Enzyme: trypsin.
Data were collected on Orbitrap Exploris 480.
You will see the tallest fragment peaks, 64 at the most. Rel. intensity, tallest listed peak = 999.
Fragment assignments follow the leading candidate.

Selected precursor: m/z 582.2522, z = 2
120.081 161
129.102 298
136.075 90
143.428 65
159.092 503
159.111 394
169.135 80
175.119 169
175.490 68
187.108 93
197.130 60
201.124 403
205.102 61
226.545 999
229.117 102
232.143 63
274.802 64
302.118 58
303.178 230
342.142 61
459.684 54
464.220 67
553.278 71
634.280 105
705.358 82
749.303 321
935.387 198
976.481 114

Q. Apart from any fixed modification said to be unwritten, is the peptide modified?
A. The answer is no.

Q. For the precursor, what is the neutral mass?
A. By the relation M = (m/z − 1.00728) × 2, M is 1162.490 Da.

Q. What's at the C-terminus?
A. Arginine, R.

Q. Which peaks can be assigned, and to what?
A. 159.09 imm(W); 175.12 y1; 201.12 a2; 229.12 b2; 303.18 y2; 459.68 y7-NH3++; 634.28 y5; 749.30 y6; 935.39 y7

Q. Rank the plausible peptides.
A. DLWDSEDQR
Confidence: 99%
Other contenders: none in contention

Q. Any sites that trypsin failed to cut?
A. The peptide contains none.

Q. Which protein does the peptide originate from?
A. N-acetyltransferase domain-containing protein (FOMPIDRAFT_1050695, S8FM87, Fomitopsis schrenkii), residues 93 to 101.

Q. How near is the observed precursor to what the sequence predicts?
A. m/z (calc) = 582.2518; error = +0.7 ppm.